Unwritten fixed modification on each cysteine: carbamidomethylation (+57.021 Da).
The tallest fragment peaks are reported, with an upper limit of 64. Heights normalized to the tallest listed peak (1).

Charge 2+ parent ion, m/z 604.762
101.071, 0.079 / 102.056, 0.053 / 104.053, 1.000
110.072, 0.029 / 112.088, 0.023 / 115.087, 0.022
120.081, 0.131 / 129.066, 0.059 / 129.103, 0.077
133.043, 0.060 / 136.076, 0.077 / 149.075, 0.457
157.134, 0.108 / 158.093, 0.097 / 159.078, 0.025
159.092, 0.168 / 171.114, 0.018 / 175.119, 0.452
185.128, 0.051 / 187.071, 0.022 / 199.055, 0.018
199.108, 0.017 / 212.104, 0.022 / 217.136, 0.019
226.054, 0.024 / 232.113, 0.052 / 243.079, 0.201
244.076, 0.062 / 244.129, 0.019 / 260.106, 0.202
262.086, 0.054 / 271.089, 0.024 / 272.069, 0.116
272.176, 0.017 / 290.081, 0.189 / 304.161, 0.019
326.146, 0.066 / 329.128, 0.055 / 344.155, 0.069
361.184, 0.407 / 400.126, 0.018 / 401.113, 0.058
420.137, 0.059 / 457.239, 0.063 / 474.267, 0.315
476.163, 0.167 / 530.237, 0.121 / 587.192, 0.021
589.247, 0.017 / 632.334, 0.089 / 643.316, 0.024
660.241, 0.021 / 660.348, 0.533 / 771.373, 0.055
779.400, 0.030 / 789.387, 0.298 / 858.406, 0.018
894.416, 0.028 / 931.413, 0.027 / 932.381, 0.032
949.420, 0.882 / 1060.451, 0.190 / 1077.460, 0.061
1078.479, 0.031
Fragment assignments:
| m/z | ion |
|---|---|
| 101.071 | imm(Q) |
| 102.056 | imm(E) |
| 104.053 | imm(M) |
| 112.088 | imm(R-NH3) |
| 133.043 | imm(C(cam)) |
| 158.093 | y1-NH3 |
| 159.078 | int. GE-CO |
| 159.092 | imm(W) |
| 171.114 | int. LG |
| 175.119 | y1 |
| 187.071 | int. GE |
| 232.113 | a2 |
| 243.079 | b2-NH3 |
| 260.106 | b2 |
| 262.086 | int. CE-CO |
| 272.069 | int. CE-H2O |
| 290.081 | int. CE |
| 304.161 | y2 |
| 344.155 | y3-NH3 |
| 361.184 | y3 |
| 420.137 | b3 |
| 457.239 | y4-NH3 |
| 474.267 | y4 |
| 476.163 | int. CEW |
| 530.237 | y8-H2O^2+ |
| 589.247 | int. CEWL |
| 643.316 | y5-NH3 |
| 660.348 | y5 |
| 771.373 | y6-H2O |
| 789.387 | y6 |
| 931.413 | y7-H2O |
| 949.420 | y7 |
| 1060.451 | y8-NH3 |
Best candidate: MQCEWLGER (very strong)
Chemical formula: C50H77N15O16S2; Explained intensity: 77%; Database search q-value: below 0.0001; From protein: UDP-galactopyranose mutase (NCU01824, Q1K582); Protein positions: 172-180; Observed mass: 1207.509 Da

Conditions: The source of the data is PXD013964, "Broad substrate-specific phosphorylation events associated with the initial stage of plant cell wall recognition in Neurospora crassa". The sample comes from Neurospora crassa. Sample conditions: strain: FGSC 2489; genotype: wild type; medium: Vogel's salts, pre-grown on 2% sucrose; treatment: D-galacturonic acid + L-rhamnose; dose: 1 mM each; time: 2 minute. Digestion was done with trypsin. Acquisition instrument: Q Exactive.